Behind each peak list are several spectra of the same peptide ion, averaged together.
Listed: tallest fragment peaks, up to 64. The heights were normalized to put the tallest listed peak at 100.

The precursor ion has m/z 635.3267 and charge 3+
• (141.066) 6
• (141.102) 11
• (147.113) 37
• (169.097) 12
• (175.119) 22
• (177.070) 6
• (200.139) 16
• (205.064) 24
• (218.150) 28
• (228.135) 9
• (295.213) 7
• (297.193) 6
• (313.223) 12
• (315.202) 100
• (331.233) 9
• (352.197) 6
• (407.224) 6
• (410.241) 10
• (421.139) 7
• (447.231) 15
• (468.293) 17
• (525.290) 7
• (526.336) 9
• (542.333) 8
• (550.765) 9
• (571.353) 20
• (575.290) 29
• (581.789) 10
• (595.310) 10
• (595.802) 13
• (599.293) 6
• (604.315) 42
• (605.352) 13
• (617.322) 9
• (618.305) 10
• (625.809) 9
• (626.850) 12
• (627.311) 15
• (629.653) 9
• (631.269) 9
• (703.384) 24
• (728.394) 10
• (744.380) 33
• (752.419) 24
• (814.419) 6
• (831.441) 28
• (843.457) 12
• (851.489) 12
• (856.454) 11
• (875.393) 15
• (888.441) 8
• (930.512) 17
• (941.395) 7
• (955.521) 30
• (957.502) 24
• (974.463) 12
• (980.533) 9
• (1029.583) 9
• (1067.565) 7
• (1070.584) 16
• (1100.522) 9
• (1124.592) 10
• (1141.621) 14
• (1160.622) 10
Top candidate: KDDGNTIMVVQKQGNTR 0.99
PTMs: none
Molecular formula: C77H134N26O28S
Theoretical neutral mass: 1902.9582 Da
Backbone bonds with an ion: 10 of 16
Protein match: Outer membrane lipoprotein SlyB (slyB, P0A905)
Residues: 118-134
Protein's organism: Escherichia coli
Peaks accounted for: 175.12 y1+, 352.20 y6++, 407.22 y7-H2O++, 447.23 y4+, 575.29 y5+, 629.65 prec-NH3+++, 631.27 b6+, 703.38 y6+, 814.42 y7-NH3+, 831.44 y7+, 875.39 b8+, 888.44 y16++, 930.51 y8+, 974.46 b9+, 1029.58 y9+, 1160.62 y10+

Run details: Biological source: Escherichia coli. Tandem mass spectra were obtained by HCD.